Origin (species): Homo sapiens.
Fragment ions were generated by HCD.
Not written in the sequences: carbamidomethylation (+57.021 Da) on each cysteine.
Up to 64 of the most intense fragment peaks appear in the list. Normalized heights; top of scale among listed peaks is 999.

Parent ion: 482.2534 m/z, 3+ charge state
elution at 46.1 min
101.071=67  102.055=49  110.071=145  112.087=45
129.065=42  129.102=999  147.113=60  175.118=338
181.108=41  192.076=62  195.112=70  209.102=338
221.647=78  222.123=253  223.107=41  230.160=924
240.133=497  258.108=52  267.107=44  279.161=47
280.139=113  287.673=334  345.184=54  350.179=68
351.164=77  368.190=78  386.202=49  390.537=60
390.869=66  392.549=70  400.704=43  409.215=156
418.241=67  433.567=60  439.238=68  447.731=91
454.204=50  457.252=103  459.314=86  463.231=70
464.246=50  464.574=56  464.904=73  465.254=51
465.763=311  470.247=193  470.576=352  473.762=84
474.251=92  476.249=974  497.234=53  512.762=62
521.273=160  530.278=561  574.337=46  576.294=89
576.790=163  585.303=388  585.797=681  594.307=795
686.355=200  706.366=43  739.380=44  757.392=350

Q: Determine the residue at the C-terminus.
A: Arginine (R).

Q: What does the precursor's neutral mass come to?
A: Taking the proton mass 1.00728 off the m/z and then multiplying by 3 gives 1443.738 Da.

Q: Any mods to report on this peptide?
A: Modifications to report: none.

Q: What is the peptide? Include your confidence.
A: EKQELQDDKRR, 99%

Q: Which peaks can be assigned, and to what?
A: 101.071 (immonium Q) | 102.055 (a1) | 112.087 (immonium R-NH3) | 175.118 (y1) | 221.647 (y3-NH3++) | 230.160 (y3++) | 240.133 (b2-H2O) | 258.108 (internal QE) | 279.161 (y4-NH3++) | 287.673 (y4++) | 345.184 (y5++) | 368.190 (b3-H2O) | 386.202 (b3) | 400.704 (y6-NH3++) | 409.215 (y6++) | 439.238 (y10+++) | 459.314 (y3) | 465.763 (y7++) | 476.249 (p-H2O+++) | 497.234 (b4-H2O) | 521.273 (y8-H2O++) | 530.278 (y8++) | 574.337 (y4) | 585.303 (y9-H2O++) | 585.797 (y9-NH3++) | 594.307 (y9++)